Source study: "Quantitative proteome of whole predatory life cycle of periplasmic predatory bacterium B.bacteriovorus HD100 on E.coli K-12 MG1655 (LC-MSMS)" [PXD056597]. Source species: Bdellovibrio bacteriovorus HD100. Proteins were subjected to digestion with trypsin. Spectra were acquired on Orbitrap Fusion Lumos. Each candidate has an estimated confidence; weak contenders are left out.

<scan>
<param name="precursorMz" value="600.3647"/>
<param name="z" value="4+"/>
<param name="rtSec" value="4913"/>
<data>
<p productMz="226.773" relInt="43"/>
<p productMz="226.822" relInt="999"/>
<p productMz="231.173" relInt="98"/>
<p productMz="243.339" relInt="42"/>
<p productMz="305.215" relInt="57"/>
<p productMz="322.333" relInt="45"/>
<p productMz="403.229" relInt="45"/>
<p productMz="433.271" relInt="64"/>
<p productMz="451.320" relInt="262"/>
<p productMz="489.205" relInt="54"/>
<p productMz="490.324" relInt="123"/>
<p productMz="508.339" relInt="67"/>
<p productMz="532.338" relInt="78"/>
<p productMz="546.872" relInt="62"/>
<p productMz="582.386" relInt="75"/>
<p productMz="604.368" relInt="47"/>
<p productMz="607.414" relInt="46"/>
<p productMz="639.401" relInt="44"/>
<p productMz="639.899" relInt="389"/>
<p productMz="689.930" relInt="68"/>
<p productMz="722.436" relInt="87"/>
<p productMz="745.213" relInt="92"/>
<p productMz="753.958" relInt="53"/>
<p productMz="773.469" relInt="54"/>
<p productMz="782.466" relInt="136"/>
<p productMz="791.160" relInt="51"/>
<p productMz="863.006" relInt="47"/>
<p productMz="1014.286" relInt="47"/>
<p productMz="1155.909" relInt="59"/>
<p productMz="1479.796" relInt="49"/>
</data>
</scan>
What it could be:
#1 [+304.2071]-EK[+304.2071]LLADVEGLDGVK[+304.2071] 0.99
Chemical formula: C89[13C]21H187N19[15N]6O32
Precursor error: -0.2 ppm
Backbone bonds with an ion: 9 of 13
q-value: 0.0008
From protein: Uncharacterized protein (Bd1668, Q6MMG3)
Residues whose order the peaks leave open: E1-L3, V7-E8, G12-V13
Labelled peaks: 305.215 (whole tag), 451.320 (y(1)), 490.324 (b(3) 2+), 546.872 (b(4) 2+), 582.386 (b(5) 2+), 607.414 (y(3)), 639.899 (b(6) 2+), 722.436 (y(4)), 753.958 (b(8) 2+), 773.469 (b(9)-H2O 2+), 782.466 (b(9) 2+)